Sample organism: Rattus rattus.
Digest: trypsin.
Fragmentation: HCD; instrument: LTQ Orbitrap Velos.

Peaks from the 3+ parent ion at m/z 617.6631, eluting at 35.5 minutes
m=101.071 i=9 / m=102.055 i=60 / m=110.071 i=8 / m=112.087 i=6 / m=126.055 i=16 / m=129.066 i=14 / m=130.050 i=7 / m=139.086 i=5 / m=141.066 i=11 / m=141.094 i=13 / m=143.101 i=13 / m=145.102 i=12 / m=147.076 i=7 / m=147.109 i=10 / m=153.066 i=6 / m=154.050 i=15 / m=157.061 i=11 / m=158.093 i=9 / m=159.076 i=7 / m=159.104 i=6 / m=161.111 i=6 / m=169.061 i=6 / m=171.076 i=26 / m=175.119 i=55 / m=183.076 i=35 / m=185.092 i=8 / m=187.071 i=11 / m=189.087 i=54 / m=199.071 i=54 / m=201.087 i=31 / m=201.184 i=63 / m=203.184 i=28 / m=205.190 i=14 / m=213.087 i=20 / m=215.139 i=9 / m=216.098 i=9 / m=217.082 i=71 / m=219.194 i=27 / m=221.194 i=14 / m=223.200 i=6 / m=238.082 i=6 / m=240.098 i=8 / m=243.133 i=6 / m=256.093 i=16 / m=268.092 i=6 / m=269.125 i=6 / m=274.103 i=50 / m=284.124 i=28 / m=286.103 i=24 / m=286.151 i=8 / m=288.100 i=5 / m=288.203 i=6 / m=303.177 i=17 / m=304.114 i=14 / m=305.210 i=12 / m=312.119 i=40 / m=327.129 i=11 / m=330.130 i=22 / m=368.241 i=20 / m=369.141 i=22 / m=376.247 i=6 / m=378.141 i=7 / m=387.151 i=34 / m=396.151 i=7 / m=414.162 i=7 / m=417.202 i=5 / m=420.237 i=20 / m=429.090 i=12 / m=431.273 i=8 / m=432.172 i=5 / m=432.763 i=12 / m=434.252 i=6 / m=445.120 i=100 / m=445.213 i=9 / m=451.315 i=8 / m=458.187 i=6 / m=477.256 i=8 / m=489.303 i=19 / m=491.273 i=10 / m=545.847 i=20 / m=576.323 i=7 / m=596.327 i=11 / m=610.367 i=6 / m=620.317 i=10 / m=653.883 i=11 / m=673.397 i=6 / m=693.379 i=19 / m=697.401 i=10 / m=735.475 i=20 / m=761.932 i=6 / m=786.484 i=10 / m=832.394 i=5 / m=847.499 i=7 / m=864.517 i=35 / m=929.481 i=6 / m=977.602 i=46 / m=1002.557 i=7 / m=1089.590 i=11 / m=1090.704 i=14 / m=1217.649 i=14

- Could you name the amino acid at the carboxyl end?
  Arginine, i.e. R.

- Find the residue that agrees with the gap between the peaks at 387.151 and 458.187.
  Peak-to-peak difference 71.036; matches alanine (A), residue mass 71.037.

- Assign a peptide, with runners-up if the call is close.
  (ac)-ASEGASSEIIEK(itraq8)QR
Chance of being right: 0.99

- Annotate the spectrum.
  102.055 -> immonium E; 175.119 -> y1+; 274.103 -> int SEG; 977.602 -> y5+; 312.119 -> b3-H2O+; 864.517 -> y4+; 183.076 -> b2-H2O+; 387.151 -> b4+; 201.087 -> b2+; 286.103 -> int SSE-H2O; 369.141 -> b4-H2O+; 330.130 -> b3+; 545.847 -> y6++; 735.475 -> y3+; 368.241 -> y3++; 489.303 -> y5++; 303.177 -> y2+; 256.093 -> int SEG-H2O; 304.114 -> int SSE; 432.763 -> y4++; 305.210 -> cleaved tag; 653.883 -> y8++; 697.401 -> y9++; 101.071 -> immonium Q; 216.098 -> int GAS; 158.093 -> y1-NH3+; 286.151 -> y2-NH3+; 847.499 -> y4-NH3+; 610.367 -> y7++; 112.087 -> immonium R-NH3; 458.187 -> b5+; 417.202 -> int SSEI

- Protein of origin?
  Caspase recruitment domain family, member 6 (Card6, D3ZVT3, Rattus norvegicus), residues 2 to 15.

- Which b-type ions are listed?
  b2, b3, b4 and b5.